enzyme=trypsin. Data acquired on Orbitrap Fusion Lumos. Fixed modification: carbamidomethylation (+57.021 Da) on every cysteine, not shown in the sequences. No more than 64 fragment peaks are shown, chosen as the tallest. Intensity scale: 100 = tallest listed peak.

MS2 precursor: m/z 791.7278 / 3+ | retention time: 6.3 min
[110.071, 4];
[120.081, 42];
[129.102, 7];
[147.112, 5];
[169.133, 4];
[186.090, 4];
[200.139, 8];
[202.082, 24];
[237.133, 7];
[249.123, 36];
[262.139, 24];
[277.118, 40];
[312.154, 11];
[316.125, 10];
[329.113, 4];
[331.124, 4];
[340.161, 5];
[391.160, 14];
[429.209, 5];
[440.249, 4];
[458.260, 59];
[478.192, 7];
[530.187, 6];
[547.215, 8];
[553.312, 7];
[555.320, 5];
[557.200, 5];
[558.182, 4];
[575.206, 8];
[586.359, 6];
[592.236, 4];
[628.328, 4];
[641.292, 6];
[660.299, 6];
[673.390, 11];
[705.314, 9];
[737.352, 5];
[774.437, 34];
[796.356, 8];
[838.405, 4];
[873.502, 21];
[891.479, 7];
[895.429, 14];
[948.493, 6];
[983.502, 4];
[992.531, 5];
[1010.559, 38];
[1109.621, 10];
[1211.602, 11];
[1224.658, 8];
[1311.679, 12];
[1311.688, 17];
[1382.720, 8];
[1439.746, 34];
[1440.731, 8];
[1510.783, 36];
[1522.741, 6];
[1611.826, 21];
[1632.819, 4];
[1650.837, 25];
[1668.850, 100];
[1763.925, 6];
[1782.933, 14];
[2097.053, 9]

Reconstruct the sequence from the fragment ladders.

Taking the precursor at m/z 791.7278 with its charge of 3+, we get a neutral mass of 2372.162 Da.

y series, read from the C-terminus, starting from water plus a proton (19.018):
y1 147.112: +128.094 = K
y2 262.139: +115.027 = D
y4 458.260: +196.121 = a mass that would fit P + V
y5 586.359: +128.099 = K
y6 673.390: +87.031 = S
y7 774.437: +101.047 = T
y8 873.502: +99.065 = V
y9 1010.559: +137.057 = H
y10 1109.621: +99.062 = V
y11 1224.658: +115.037 = D
y12 1311.688: +87.030 = S
y13 1382.720: +71.032 = A
y14 1439.746: +57.026 = G
y15 1510.783: +71.037 = A
y16 1611.826: +101.043 = T
y17 1668.850: +57.024 = G
y? 2097.053: +428.203 = residues left unassigned
Gap from the last y ion to MH+: 276.12 = a mass that would fit E + F

In the b series, reading runs from the N-terminus and begins at a proton (1.007):
b2 277.118: +276.111 = a mass that would fit E + F
b3 391.160: +114.042 = N
b4 478.192: +87.032 = S
b5 592.236: +114.044 = N
b6 705.314: +113.078 = L/I

So far the sequence reads <gap 276.111>NSNLGTAGASDVHVTSK<gap 196.121>DK, with masses in place of the unread parts. L stands for leucine or isoleucine, which have the same mass.

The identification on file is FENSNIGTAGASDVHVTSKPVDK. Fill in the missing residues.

FE accounts for the 276.111 gap (calc. 276.111).
PV accounts for the 196.121 gap (calc. 196.121).
The whole peptide comes to 2372.161 Da, against 2372.162 measured.

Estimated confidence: secure, 99%
Ion assignments:
* 110.071 = immonium H
* 120.081 = immonium F
* 129.102 = y1-18
* 147.112 = y1
* 202.082 = internal NS
* 237.133 = internal VH
* 249.123 = a2
* 262.139 = y2
* 277.118 = b2
* 312.154 = internal PVD
* 316.125 = internal NSN
* 331.124 = internal ENS
* 391.160 = b3
* 429.209 = internal NSNI
* 440.249 = y4-18
* 458.260 = y4
* 478.192 = b4
* 555.320 = y10^2
* 575.206 = b5-17
* 586.359 = y5
* 592.236 = b5
* 673.390 = y6
* 705.314 = b6
* 774.437 = y7
* 873.502 = y8
* 891.479 = y18^2
* 948.493 = y19^2
* 983.502 = y20-17^2
* 1010.559 = y9
* 1109.621 = y10
* 1224.658 = y11
* 1311.688 = y12
* 1382.720 = y13
* 1439.746 = y14
* 1510.783 = y15
* 1611.826 = y16
* 1650.837 = y17-18
* 1668.850 = y17
* 1763.925 = y18-18
* 2097.053 = y21